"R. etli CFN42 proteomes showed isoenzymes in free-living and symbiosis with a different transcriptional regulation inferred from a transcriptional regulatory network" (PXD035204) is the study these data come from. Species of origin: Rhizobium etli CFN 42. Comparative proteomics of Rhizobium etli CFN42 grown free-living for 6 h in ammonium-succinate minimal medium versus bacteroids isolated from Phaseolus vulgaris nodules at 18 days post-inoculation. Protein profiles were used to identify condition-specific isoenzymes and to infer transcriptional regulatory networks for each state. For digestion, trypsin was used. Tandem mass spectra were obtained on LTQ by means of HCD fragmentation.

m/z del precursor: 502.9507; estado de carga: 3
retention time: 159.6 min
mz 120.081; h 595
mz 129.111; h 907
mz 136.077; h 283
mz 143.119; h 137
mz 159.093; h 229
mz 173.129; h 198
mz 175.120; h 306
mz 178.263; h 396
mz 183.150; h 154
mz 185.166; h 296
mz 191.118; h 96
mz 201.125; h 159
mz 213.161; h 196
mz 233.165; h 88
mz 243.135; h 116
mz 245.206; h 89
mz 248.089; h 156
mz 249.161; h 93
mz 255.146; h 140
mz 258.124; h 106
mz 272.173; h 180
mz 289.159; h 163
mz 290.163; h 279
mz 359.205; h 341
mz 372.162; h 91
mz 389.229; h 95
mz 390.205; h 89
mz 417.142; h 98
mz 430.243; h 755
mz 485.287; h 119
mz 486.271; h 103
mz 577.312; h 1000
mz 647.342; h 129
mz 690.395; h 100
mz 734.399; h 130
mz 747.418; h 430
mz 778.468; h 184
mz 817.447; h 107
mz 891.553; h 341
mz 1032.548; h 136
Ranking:
  IVVYDGIGLFASPR [0.99]
Modifications: none
Chemical formula: C71H111N17O19
Calculated mass: 1505.8242 Da
Matched intensity: 54%
Cleavages seen: 10 of 13
Protein match: 3-mercaptopyruvate sulfurtransferase (sseA, Q2K9B8)
Protein's organism: Rhizobium etli
Stretches of unproven order: I1-V2, V3-Y4, D5-G6
Annotation: immonium F at 120.08; immonium Y at 136.08; y1 at 175.12; a2 at 185.17; b2 at 213.16; y2-NH3 at 255.15; y2 at 272.17; y5++ at 289.16; y3 at 359.21; y4 at 430.24; y5 at 577.31; b6 at 647.34; y6 at 690.40; y7 at 747.42; b8 at 817.45; y10 at 1032.55